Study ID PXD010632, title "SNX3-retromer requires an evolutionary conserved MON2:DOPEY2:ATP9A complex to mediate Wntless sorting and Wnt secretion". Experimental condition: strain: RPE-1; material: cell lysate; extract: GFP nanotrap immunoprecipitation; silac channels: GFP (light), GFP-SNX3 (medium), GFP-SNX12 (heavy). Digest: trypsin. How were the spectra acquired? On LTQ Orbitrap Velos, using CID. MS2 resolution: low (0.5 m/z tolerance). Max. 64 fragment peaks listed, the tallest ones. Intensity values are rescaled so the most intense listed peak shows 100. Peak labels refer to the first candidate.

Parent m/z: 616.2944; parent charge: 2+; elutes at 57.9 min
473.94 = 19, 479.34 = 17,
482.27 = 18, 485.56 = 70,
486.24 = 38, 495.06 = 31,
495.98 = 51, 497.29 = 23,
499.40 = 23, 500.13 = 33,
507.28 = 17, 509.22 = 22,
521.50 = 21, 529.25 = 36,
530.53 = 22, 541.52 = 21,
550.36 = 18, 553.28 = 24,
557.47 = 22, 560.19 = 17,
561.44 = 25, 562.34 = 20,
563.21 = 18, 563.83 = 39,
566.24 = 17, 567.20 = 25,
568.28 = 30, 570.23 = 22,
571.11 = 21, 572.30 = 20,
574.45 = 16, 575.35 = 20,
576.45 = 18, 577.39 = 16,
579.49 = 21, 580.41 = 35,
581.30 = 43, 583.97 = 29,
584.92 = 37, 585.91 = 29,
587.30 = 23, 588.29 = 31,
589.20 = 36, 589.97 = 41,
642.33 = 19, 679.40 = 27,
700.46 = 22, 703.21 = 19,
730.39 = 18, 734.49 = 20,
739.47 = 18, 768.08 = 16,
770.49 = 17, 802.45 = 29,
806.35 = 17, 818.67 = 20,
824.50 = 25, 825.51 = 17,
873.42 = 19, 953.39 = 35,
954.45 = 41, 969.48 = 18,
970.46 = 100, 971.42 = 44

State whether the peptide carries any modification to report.
Yes, this peptide carries carbamidomethylation on C1, carbamidomethylation on C5 and a heavy SILAC label on R11.

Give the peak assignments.
529.25 (y5) | 589.97 (b5) | 642.33 (y6) | 703.21 (b6) | 802.45 (y7) | 873.42 (y8) | 970.46 (y9) | 971.42 (y9 isotope)

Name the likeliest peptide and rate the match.
C(+57.02)TPAC(+57.02)ISLGSR(+10.01)
Chance of being right: 98%
Could also be: nothing close

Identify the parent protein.
Heat shock 70 kDa protein 4L (HSPA4L, O95757), residues 34 to 44.